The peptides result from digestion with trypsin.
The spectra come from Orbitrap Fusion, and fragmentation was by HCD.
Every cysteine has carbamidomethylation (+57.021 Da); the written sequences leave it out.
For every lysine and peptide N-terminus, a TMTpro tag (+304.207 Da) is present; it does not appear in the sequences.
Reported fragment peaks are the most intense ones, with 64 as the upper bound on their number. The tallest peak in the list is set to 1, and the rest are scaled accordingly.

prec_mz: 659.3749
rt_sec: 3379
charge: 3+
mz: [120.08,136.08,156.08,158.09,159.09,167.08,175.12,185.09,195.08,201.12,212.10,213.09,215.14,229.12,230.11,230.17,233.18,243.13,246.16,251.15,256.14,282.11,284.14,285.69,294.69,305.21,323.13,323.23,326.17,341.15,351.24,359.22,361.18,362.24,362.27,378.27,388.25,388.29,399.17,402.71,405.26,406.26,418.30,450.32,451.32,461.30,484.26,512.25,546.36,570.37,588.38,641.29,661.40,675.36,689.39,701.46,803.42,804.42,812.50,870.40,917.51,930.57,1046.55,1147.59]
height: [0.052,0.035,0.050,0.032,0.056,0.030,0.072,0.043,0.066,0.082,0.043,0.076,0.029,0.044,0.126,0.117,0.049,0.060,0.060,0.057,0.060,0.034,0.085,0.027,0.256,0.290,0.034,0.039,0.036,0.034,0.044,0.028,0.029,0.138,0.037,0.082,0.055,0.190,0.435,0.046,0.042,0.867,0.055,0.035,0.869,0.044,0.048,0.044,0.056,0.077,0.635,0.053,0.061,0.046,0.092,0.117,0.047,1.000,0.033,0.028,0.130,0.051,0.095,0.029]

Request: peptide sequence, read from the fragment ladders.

Precursor (3+) at m/z 659.3749: neutral mass 1975.103 Da.

y-ion series, C-terminus onward, starting at 19.018 (water plus a proton):
y1 451.32: +432.30 = K(+304.21)
y2 588.38: +137.06 = H
y3 701.46: +113.08 = L/I
y5 930.57: +229.11 = perhaps Q + T (order unknown)
The last y ion falls 1045.54 short of MH+, which corresponds to a gap (residues unknown)

b series | from N-terminus | start H+ (1.007):
b1 406.26: +405.25 = T with the terminal +304.21
b3 689.39: +283.13 = perhaps P + W (order unknown)
b4 804.42: +115.03 = D
b5 917.51: +113.09 = L/I
b6 1046.55: +129.04 = E
b7 1147.59: +101.04 = T

Between the cleavages of b 1147.59 and y 701.46, by the precursor mass: 128.07 = Q

Putting the steps together: T[gap 283.13]DLETQLHK. This is not a full sequence. L = Leu or Ile.

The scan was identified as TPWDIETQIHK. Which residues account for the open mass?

283.13: PW, 283.132 by calculation
The whole peptide comes to 1975.102 Da, against 1975.103 measured.

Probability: 99%
Fragment ions: 159.09 (Imm-W), 201.12 (DI-CO internal), 212.10 (TQ-H2O internal), 215.14 (IE-CO internal), 229.12 (DI internal), 230.11 (TQ internal), 243.13 (IE internal), 251.15 (IH internal), 256.14 (PW-CO internal), 284.14 (PW internal), 294.69 (y2 2+), 305.21 (tag ion), 351.24 (y3 2+), 378.27 (a1), 399.17 (PWD internal), 406.26 (b1), 451.32 (y1), 512.25 (PWDI internal), 570.37 (y2-H2O), 588.38 (y2), 641.29 (PWDIE internal), 661.40 (a3), 689.39 (b3), 701.46 (y3), 804.42 (b4), 812.50 (y4-NH3), 917.51 (b5), 930.57 (y5), 1046.55 (b6), 1147.59 (b7)